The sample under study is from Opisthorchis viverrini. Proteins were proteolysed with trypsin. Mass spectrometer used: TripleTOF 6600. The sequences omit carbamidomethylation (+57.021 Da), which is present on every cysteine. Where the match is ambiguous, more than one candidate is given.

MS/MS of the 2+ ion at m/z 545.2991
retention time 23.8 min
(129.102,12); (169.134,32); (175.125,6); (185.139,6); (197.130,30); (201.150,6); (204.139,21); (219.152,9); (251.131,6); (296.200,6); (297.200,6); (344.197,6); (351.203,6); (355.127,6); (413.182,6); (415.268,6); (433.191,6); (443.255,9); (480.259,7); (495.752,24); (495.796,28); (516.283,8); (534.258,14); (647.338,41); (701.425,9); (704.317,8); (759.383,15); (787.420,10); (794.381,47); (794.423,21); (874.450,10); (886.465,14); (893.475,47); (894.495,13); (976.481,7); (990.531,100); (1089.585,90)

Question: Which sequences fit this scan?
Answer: VPVFLTNDGK (0.99)

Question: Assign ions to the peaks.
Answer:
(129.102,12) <y1-H2O>; (169.134,32) <a2>; (175.125,6) <?>; (185.139,6) <?>; (197.130,30) <b2>; (201.150,6) <?>; (204.139,21) <?>; (219.152,9) <?>; (251.131,6) <?>; (296.200,6) <b3>; (297.200,6) <?>; (344.197,6) <int(PVF)>; (351.203,6) <?>; (355.127,6) <?>; (413.182,6) <?>; (415.268,6) <?>; (433.191,6) <?>; (443.255,9) <?>; (480.259,7) <?>; (495.752,24) <?>; (495.796,28) <?>; (516.283,8) <?>; (534.258,14) <y5>; (647.338,41) <y6>; (701.425,9) <?>; (704.317,8) <?>; (759.383,15) <?>; (787.420,10) <?>; (794.381,47) <?>; (794.423,21) <?>; (874.450,10) <?>; (886.465,14) <b8>; (893.475,47) <y8>; (894.495,13) <?>; (976.481,7) <?>; (990.531,100) <y9>; (1089.585,90) <?>

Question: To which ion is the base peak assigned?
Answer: What appears at m/z 990.531 is y9, namely the last 9 residues (PVFLTNDGK), charge 1+.

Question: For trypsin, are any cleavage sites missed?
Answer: Zero.

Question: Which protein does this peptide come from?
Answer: GST N-terminal domain-containing protein (T265_01195, A0A075A0N4), residues 89 to 98; the same sequence is also encoded elsewhere (other genes: 1).

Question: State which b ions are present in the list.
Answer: b2, b3 and b8.